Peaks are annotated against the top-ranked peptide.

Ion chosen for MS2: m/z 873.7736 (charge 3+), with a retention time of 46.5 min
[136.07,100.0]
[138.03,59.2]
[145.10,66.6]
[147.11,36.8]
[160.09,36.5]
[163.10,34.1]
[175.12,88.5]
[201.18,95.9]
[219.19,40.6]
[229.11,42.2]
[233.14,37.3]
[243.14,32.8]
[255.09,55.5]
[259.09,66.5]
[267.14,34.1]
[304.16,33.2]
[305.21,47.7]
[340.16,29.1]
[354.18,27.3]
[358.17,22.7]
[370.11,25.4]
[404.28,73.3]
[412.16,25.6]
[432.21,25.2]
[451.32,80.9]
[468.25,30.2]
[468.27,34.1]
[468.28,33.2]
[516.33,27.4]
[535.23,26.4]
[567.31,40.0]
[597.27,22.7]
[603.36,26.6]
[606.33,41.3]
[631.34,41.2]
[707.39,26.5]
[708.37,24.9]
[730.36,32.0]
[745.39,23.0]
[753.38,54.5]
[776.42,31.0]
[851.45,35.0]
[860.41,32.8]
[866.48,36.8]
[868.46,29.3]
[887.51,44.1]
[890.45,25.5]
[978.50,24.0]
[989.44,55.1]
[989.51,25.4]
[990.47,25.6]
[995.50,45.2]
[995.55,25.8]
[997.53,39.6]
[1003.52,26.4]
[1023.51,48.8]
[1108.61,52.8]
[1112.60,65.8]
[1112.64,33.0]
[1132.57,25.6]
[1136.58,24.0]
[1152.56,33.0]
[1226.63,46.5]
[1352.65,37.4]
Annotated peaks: {"y1": 175.12, "y9": 1112.60, "y10": 1226.63, "b1": 404.28, "b3": 606.33, "b4": 707.39, "b6": 851.45, "b8": 1023.51, "b9": 1136.58, "y8-H2O": 997.53, "b5-H2O": 776.42, "a8": 995.50, "internal-NPQ": 340.16, "tag ion": 305.21}
Peptide: (+304.21)-VSDTSGN(+0.98)GLASVNPQLEELLDR
Estimated probability: 0.85
Other possibilities: none found
Chemical formula: C103[13C]7H183N30[15N]O42 | Error: -13.4 ppm | Bonds covered: 9 of 21 | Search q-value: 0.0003 | Taxon: Arachis hypogaea | Measured neutral mass: 2618.299 Da | Stretches of unproven order: S2-D3, S5-G6, N7-G8, A10-V12, P14-D21

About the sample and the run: This one is from Arachis hypogaea. Sample details: run type: fraction series; material: shell; extract: high-pH reversed-phase peptide fraction; itraq channels: mixed treatment conditions. The sample was digested using trypsin. The instrument in this experiment was TripleTOF 5600.